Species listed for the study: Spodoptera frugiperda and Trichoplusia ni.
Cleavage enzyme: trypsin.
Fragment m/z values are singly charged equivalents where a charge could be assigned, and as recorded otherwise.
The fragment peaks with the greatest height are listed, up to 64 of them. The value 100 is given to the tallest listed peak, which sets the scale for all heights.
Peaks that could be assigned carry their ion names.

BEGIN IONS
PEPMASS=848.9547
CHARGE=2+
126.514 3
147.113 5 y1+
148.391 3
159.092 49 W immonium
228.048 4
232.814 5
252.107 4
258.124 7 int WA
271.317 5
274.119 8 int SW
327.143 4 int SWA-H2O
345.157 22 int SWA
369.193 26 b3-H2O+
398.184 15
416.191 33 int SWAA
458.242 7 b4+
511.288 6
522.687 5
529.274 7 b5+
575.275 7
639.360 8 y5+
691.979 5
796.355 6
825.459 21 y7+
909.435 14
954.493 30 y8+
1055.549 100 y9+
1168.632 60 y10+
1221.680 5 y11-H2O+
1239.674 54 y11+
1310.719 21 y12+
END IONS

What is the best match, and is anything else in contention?
ISWAALTESVQNHIK
Match confidence: 99%